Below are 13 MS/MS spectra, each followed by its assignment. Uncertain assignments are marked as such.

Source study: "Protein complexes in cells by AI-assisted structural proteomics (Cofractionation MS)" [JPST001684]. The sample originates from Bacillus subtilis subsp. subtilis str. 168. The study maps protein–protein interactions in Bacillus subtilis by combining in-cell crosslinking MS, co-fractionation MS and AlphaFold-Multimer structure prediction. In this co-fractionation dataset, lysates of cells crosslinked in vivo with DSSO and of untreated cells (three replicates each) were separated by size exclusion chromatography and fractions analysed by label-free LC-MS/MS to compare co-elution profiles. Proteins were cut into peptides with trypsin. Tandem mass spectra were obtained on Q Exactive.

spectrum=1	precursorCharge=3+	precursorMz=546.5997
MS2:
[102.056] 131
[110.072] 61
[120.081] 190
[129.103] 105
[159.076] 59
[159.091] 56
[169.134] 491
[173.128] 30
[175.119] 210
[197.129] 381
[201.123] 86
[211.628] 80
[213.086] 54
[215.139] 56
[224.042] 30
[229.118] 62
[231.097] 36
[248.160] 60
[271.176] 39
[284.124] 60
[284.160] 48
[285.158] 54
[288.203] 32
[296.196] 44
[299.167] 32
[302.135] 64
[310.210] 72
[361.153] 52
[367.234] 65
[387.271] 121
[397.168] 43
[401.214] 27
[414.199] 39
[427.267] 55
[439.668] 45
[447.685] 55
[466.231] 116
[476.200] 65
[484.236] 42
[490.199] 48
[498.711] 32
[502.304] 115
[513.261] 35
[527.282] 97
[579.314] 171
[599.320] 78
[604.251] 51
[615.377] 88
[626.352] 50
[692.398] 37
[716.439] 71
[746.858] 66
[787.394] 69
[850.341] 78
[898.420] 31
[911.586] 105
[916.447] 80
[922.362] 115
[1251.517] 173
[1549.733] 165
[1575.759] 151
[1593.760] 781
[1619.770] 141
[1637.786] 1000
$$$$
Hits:
  TGEWLPAETLDVIR plus a calcium ion in place of two protons (+37.947 Da), site not determined - probable
Protein match: Isocitrate dehydrogenase [NADP] (icd, P39126)
Labelled peaks: y1 at 175.119, y2 at 288.203, y3 at 387.271, y4 at 502.304, y5 at 615.377, y6 at 716.439, b2 at 159.076, b8 at 922.362, b11 at 1251.517, y2-NH3 at 271.176, precursor at 1637.786, immonium E at 102.056, immonium W at 159.091

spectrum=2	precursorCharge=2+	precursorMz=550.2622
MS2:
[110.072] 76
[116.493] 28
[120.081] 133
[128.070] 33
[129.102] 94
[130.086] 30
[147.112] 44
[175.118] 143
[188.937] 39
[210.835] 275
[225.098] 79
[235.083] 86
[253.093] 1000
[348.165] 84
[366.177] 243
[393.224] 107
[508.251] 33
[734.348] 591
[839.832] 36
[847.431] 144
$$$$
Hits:
  DHLPEDAFR - secure
Calculated monoisotopic mass: 1098.5094 Da; Mass error: +0.4 ppm; Protein match: ATP synthase subunit beta (atpD, P37809); Order taken from the database: D1-H2, P4-E5, A7-F8
Labelled peaks: y1 at 175.118, y3 at 393.224, y4 at 508.251, y6 at 734.348, y7 at 847.431, b2 at 253.093, b3 at 366.177, b2-H2O at 235.083, b3-H2O at 348.165, a2 at 225.098, immonium H at 110.072, immonium F at 120.081

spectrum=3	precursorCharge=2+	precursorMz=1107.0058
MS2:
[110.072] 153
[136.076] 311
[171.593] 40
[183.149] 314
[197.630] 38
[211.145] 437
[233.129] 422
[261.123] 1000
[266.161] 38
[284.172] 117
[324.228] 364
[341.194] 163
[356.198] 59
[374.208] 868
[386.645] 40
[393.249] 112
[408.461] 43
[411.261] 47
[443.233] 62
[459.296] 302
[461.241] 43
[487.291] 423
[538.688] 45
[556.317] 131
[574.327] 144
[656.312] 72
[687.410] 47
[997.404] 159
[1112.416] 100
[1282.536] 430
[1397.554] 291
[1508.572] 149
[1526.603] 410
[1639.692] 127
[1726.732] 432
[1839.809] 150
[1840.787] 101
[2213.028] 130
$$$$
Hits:
  YPIISIEDGLDEN[-17.0265]DWEGHK - favoured
Labelled peaks: y2 at 284.172, y3 at 341.194, y5 at 656.312, y8 at 997.404, y9 at 1112.416, y11 at 1282.536, y12 at 1397.554, y13 at 1526.603, y14 at 1639.692, y15 at 1726.732, y16 at 1839.809, b2 at 261.123, b3 at 374.208, b4 at 487.291, b5 at 574.327, b6 at 687.410, y2-H2O at 266.161, b3-H2O at 356.198, b5-H2O at 556.317, a2 at 233.129, a4 at 459.296, internal-PI-CO at 183.149, internal-PI at 211.145, internal-PII at 324.228, internal-PIIS at 411.261, immonium H at 110.072, immonium Y at 136.076

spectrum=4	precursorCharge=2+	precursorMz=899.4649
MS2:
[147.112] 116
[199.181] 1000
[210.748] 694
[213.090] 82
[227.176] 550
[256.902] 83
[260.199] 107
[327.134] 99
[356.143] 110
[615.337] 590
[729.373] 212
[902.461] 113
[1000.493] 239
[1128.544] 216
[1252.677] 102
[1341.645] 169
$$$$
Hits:
  LIETGGVQE[+14.0157]QNPEELK - probable
Calculated monoisotopic mass: 1796.9156 Da; Mass error: -0.2 ppm; Protein match: Lipoamide acyltransferase component of branched-chain alpha-keto acid dehydrogenase complex (bfmBB, P37942); Order taken from the database: E3-T4, G5-V7, E9-Q10, P12-E14
Labelled peaks: y1 at 147.112, y2 at 260.199, y5 at 615.337, y6 at 729.373, y8 at 1000.493, y9 at 1128.544, y12 at 1341.645, b2 at 227.176, a2 at 199.181, internal-PEE at 356.143

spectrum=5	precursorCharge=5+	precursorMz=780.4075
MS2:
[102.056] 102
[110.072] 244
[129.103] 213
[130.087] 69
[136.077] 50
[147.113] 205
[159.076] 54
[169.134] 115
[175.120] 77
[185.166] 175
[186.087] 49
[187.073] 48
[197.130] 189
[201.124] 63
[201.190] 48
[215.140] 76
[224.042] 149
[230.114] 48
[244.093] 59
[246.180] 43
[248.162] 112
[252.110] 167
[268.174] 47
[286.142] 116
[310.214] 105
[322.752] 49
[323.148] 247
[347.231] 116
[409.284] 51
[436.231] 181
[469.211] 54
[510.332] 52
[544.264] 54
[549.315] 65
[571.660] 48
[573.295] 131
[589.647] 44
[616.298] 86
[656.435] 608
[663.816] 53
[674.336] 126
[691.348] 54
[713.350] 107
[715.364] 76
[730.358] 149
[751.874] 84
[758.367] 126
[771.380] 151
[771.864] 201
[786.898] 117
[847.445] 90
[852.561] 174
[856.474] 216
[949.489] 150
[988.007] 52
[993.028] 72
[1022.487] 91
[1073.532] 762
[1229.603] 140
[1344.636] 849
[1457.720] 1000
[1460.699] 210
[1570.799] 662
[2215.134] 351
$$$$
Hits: none found

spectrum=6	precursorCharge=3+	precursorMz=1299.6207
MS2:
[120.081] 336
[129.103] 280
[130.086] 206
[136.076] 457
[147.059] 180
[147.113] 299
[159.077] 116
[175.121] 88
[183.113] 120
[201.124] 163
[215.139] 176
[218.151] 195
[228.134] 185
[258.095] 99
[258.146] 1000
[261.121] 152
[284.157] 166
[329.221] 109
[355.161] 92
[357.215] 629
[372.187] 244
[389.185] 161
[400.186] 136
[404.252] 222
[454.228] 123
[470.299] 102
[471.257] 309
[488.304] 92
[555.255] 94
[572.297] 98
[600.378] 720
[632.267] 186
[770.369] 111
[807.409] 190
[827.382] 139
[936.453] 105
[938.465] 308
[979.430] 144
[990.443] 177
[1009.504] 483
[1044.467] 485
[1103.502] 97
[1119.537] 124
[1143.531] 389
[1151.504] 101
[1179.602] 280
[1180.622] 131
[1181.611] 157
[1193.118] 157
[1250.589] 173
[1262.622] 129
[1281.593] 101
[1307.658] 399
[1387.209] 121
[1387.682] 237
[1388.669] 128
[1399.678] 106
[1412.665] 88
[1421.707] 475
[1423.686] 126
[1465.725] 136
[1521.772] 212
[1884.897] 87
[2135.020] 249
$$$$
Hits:
  EIEASKYDLSYISLDGN[+0.9840]IGC[+71.0371]MVNGAGLAMSTMDIIK picked at isotope +2 - uncertain
  EIEASKYDLSYISLDGNIGC[+71.0371]MVN[+0.9840]GAGLAMSTMDIIK picked at isotope +2 - outside chance
Labelled peaks (best match): y1 at 147.113, y4 at 488.304, y8 at 938.465, y9 at 1009.504, y11 at 1179.602, y13 at 1307.658, y14 at 1421.707, y27²⁺ at 1423.686, y1-H2O at 129.103, y1-NH3 at 130.086, y4-H2O at 470.299, b10-NH3 at 1119.537, b11-H2O at 1281.593, a2 at 215.139, immonium Y at 136.076

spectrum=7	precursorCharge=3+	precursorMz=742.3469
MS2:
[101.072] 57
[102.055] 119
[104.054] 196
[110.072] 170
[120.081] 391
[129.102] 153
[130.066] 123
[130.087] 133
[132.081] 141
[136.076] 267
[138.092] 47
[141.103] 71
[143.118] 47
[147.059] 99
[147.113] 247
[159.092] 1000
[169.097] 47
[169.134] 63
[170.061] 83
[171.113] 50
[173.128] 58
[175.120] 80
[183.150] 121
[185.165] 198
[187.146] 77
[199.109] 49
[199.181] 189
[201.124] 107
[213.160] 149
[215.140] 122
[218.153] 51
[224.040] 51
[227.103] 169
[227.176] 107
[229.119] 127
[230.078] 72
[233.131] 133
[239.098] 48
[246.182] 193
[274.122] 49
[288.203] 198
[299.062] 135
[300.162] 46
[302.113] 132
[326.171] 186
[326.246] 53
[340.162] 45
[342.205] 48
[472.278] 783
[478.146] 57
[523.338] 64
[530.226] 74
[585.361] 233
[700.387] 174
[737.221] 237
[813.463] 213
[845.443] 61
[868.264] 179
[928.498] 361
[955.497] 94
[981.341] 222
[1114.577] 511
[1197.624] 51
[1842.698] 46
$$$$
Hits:
  C[+71.0371]C[+71.0371]ESGDM[+15.9949]LIWDIDLPEVK picked at isotope +1 - uncertain
  C[+71.0371]C[+71.0371]ESGDMLIW[+15.9949]DIDLPEVK picked at isotope +1 - outside chance
Protein match: Diaminopimelate decarboxylase (lysA, P23630)
Labelled peaks (best match): y1 at 147.113, y2 at 246.182, y4 at 472.278, y5 at 585.361, y6 at 700.387, y7 at 813.463, y8 at 928.498, y9 at 1114.577, b3 at 478.146, b6 at 737.221, y1-H2O at 129.102, y1-NH3 at 130.087, a1 at 147.059, internal-PE-CO at 199.109, internal-LI-CO at 199.181, internal-DI-CO at 201.124, internal-PE at 227.103, internal-LI at 227.176, internal-DI at 229.119, internal-WD at 302.113, internal-DLP at 326.171, internal-IDL at 342.205, internal-WDID at 530.226, immonium E at 102.055, immonium M at 104.054, immonium W at 159.092

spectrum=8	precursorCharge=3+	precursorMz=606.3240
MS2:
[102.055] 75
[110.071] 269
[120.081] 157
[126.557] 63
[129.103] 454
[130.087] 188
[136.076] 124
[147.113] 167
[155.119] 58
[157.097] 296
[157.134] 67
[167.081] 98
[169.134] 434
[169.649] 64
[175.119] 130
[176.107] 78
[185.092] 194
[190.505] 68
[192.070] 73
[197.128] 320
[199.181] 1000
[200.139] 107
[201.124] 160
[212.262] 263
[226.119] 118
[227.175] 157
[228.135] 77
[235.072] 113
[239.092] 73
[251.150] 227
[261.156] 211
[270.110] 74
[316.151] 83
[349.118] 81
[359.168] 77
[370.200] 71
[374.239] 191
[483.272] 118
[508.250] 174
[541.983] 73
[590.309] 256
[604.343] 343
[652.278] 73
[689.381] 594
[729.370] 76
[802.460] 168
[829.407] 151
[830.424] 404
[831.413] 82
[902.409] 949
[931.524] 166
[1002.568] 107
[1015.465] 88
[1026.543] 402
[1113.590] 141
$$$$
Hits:
  HLHE[+14.0157]EGANLIVTDINK - uncertain
  HLHEE[+14.0157]GANLIVTDINK - uncertain
Protein match: Leucine dehydrogenase (yqiT, P54531)
Labelled peaks (best match): y1 at 147.113, y2 at 261.156, y3 at 374.239, y5 at 590.309, y6 at 689.381, y7 at 802.460, b2 at 251.150, b6²⁺ at 359.168, b8 at 902.409, b9²⁺ at 508.250, y1-H2O at 129.103, y1-NH3 at 130.087, b3-H2O at 370.200, internal-VTD at 316.151, immonium E at 102.055, immonium H at 110.071

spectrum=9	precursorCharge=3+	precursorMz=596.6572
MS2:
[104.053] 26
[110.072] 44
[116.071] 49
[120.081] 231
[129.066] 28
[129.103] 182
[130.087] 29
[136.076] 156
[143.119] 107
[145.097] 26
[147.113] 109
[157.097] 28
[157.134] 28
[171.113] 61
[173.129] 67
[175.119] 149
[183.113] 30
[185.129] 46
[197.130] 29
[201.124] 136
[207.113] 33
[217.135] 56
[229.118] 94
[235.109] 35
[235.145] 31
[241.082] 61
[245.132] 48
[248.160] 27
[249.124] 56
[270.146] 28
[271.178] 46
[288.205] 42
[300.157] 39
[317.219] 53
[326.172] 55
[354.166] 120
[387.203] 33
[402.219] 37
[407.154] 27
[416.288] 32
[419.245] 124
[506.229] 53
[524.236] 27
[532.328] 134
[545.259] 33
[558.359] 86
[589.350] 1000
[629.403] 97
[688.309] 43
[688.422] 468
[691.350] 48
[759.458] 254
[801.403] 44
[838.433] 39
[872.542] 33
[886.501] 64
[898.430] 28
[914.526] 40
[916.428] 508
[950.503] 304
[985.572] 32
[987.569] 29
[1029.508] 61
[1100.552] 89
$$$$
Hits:
  ATKEDE[+14.0157]IDLAVGIMLR - favoured
  ATKE[+14.0157]DEIDLAVGIMLR - outside chance
Protein match: Pyrimidine-nucleoside phosphorylase (pdp, P39142)
Labelled peaks (best match): y1 at 175.119, y2 at 288.205, y3 at 419.245, y4 at 532.328, y5 at 589.350, y6 at 688.422, y7 at 759.458, y8 at 872.542, y9 at 987.569, b5 at 545.259, b6 at 688.309, b7 at 801.403, b8 at 916.428, b9 at 1029.508, b10 at 1100.552, y2-NH3 at 271.178, y3-NH3 at 402.219, a2 at 145.097, internal-VG-CO at 129.103, internal-AV-CO at 143.119, internal-VG at 157.097, internal-LA-CO at 157.134, internal-AV at 171.113, internal-LA at 185.129, internal-ID-CO at 201.124, internal-ID at 229.118, internal-IM at 245.132, internal-DLA at 300.157, immonium M at 104.053

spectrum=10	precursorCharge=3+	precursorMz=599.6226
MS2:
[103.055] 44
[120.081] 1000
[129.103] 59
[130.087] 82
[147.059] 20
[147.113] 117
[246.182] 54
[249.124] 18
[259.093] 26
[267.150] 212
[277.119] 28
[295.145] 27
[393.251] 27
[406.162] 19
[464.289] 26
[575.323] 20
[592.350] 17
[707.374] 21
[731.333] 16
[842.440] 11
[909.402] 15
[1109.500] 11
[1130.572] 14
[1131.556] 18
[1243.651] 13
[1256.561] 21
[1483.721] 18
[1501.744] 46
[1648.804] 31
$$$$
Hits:
  FFEEIC[+71.0371]LLDQAFVK and an aluminium ion in place of three protons (+23.958 Da), position not fixed by the fragments - uncertain
Labelled peaks: y1 at 147.113, y2 at 246.182, y3 at 393.251, y4 at 464.289, y5 at 592.350, y6 at 731.333, y9 at 1131.556, b2 at 295.145, y1-H2O at 129.103, y1-NH3 at 130.087, y5-NH3 at 575.323, a2 at 267.150, internal-FE-CO at 249.124, internal-EE at 259.093, internal-FE at 277.119, internal-FEE at 406.162, immonium F at 120.081

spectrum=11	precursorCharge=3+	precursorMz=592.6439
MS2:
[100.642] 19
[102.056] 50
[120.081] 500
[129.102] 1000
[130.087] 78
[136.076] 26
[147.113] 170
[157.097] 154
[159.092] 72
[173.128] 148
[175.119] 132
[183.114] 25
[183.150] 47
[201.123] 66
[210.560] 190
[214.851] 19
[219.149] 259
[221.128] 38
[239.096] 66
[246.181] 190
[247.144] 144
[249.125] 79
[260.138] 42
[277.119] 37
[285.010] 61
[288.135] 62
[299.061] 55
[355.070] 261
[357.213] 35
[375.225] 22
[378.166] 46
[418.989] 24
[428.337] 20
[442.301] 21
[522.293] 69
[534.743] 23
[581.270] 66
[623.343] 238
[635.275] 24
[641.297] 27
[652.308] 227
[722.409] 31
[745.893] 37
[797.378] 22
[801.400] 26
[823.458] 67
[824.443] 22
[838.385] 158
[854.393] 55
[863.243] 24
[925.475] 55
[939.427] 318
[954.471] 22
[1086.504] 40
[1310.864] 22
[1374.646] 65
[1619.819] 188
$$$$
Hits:
  GVEE[+14.0157]RPDGVTVTFEVK - outside chance
  GVEER[+14.0157]PDGVTVTFEVK - outside chance
  GVEERPD[+14.0157]GVTVTFEVK - outside chance
  GVE[+14.0157]ERPDGVTVTFEVK - outside chance
Protein match: Dihydrolipoyl dehydrogenase (pdhD, P21880)
Labelled peaks (best match): y1 at 147.113, y2 at 246.181, y3 at 375.225, y4 at 522.293, y5 at 623.343, y6 at 722.409, y7 at 823.458, y13²⁺ at 745.893, y14 at 1619.819, b2 at 157.097, b7 at 797.378, b8 at 854.393, y1-NH3 at 130.087, y3-H2O at 357.213, a2 at 129.102, internal-VT-CO at 173.128, internal-VT-H2O at 183.114, internal-VT at 201.123, internal-TF-CO at 221.128, internal-TF at 249.125, internal-FE at 277.119, internal-TFE at 378.166, immonium E at 102.056, immonium F at 120.081

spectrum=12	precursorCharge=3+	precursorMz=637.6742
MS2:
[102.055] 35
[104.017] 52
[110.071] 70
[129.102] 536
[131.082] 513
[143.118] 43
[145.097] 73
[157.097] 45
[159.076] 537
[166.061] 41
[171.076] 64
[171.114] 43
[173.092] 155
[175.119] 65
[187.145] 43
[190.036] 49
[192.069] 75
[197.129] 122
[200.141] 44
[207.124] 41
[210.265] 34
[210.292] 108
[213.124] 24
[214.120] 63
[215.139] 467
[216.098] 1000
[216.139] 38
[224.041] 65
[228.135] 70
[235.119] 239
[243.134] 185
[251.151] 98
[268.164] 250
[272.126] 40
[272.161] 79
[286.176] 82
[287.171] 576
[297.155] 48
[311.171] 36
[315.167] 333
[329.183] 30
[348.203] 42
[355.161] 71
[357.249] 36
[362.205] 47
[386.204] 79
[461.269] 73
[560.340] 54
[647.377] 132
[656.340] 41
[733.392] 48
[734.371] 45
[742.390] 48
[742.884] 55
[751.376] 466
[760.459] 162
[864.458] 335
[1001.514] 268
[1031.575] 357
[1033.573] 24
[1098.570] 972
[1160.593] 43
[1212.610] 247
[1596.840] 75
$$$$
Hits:
  SAGVITAVNPHLGYE[+14.0157]AAAR - favoured
Labelled peaks: y1 at 175.119, y7 at 751.376, y8 at 864.458, y9 at 1001.514, y10 at 1098.570, y11 at 1212.610, y12²⁺ at 656.340, y14²⁺ at 742.390, y15 at 1596.840, b2 at 159.076, b3 at 216.098, b4 at 315.167, b4-H2O at 297.155, a2 at 131.082, a4 at 287.171, internal-GV-CO at 129.102, internal-AV-CO at 143.118, internal-TA-CO at 145.097, internal-GV at 157.097, internal-AV at 171.114, internal-TA at 173.092, internal-IT-CO at 187.145, internal-IT-H2O at 197.129, internal-PH-CO at 207.124, internal-VN at 214.120, internal-IT at 215.139, internal-AGV at 228.135, internal-PH at 235.119, internal-HL at 251.151, internal-ITA-H2O at 268.164, internal-TAV at 272.161, internal-ITA at 286.176, internal-VNP at 311.171, internal-PHL at 348.203, internal-TAVN at 386.204, immonium H at 110.071

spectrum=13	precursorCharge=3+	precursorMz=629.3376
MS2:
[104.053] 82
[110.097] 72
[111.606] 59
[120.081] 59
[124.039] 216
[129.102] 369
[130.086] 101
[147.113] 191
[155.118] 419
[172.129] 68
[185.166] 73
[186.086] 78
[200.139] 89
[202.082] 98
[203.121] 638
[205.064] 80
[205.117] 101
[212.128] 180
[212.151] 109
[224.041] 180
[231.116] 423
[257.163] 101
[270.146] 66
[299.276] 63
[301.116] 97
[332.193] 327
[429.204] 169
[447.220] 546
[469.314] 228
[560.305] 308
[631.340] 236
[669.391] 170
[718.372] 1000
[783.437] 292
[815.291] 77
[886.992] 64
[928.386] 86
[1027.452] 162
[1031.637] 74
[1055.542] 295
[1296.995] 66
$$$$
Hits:
  KGLAVEANASNISALN[+0.9840]GQK - secure
Calculated monoisotopic mass: 1884.9905 Da; Mass error: +0.2 ppm; Protein match: Large ribosomal subunit protein bL9 (rplI, P37437); Order taken from the database: K1-V5, E6-A7, A9-N11, G17-Q18
Labelled peaks: y1 at 147.113, y3 at 332.193, y4 at 447.220, y5 at 560.305, y6 at 631.340, y7 at 718.372, b5 at 469.314, b7 at 669.391, b8 at 783.437, b11 at 1055.542, y1-H2O at 129.102, y1-NH3 at 130.086, y2-H2O at 257.163, internal-AN at 186.086, internal-SN at 202.082, internal-N[+0.9840]GQ at 301.116